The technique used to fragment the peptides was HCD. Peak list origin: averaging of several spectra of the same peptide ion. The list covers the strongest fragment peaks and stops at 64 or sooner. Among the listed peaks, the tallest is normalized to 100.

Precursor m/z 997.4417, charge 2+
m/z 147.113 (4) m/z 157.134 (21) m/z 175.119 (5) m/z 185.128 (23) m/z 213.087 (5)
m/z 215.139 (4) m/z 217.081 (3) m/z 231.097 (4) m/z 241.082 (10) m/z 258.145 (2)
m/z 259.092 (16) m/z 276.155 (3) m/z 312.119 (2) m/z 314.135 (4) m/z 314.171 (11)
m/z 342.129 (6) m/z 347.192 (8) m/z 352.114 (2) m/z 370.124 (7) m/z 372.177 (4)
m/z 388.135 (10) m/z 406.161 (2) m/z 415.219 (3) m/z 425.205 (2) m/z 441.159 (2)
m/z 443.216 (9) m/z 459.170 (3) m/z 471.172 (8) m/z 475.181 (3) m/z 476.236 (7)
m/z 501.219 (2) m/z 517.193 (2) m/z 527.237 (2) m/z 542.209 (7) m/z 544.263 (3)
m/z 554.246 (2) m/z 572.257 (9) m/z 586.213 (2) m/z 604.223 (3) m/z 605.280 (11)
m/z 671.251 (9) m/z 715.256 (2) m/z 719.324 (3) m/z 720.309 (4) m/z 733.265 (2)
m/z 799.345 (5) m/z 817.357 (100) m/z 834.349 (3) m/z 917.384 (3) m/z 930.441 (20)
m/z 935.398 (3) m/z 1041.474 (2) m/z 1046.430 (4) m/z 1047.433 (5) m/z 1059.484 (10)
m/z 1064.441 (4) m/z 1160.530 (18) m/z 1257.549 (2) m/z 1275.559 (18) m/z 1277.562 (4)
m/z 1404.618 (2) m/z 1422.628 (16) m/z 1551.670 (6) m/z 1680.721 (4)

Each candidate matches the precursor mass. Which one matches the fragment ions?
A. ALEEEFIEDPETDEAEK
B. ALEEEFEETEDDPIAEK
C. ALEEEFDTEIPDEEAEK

Answer: C, ALEEEFDTEIPDEEAEK. Matched ions (b and y): 13 for A, 12 for B and 22 for C.

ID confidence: 99%
Assignments:
147.113,y1
276.155,y2
347.192,y3
476.236,y4
605.280,y5
720.309,y6
817.357,y7
930.441,y8
1059.484,y9
1160.530,y10
1275.559,y11
1422.628,y12
1551.670,y13
1680.721,y14
185.128,b2
314.171,b3
443.216,b4
572.257,b5
719.324,b6
834.349,b7
935.398,b8
1064.441,b9
258.145,y2-H2O
799.345,y7-H2O
1041.474,y9-H2O
1257.549,y11-H2O
1404.618,y12-H2O
425.205,b4-H2O
554.246,b5-H2O
917.384,b8-H2O
1046.430,b9-H2O
157.134,a2
415.219,a4
544.263,a5
213.087,int. PD
217.081,int. DT
231.097,int. TE
241.082,int. EE-H2O
259.092,int. EE
342.129,int. PDE
370.124,int. EEE-H2O
372.177,int. LEE
388.135,int. EEE
406.161,int. EEF
459.170,int. EEAE
471.172,int. PDEE
501.219,int. LEEE
542.209,int. PDEEA
671.251,int. PDEEAE